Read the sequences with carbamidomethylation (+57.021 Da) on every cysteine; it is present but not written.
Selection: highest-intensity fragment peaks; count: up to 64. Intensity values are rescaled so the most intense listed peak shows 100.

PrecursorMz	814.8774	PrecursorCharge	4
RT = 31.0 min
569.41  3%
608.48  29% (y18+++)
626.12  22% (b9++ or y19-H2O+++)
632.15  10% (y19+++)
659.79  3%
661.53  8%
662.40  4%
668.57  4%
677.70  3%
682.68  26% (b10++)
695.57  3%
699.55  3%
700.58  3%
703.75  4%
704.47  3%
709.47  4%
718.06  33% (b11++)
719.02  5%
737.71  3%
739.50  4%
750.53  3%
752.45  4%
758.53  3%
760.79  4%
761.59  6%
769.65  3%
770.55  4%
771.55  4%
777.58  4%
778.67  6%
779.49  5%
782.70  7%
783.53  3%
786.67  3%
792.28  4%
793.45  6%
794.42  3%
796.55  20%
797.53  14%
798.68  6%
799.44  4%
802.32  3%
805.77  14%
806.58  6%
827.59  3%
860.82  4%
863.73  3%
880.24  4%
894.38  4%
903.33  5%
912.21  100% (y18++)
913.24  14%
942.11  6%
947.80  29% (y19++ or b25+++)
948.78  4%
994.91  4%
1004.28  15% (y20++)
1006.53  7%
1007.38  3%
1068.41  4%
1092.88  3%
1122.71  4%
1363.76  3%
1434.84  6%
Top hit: M(ox)QYLHCCLQIAPNQEGM(ox)VQAGGQGHGLAR
Est. probability: 90%
Mods: oxidation on M1 and oxidation on M17 | Chemical formula: C134H214N44O43S4 | Precursor error: +0.3 ppm | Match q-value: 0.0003 | Residues whose order the peaks leave open: M1-Q9, P12-R29

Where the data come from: Synthetic tryptic peptides representing human proteins were made in pools of about 1,000 peptides and measured by LC-MS/MS. Runs differ by peptide pool and by fragmentation method (HCD, CID, ETD, EThCD), to build a spectral library for deep-learning spectrum prediction. Sample details: run type: standard; material: synthetic tryptic peptide pool. The instrument was Orbitrap Fusion ETD, and the fragmentation method was CID. The fragment scans are low resolution (about ±0.5 m/z). No biological sample was used; the peptides were synthesised.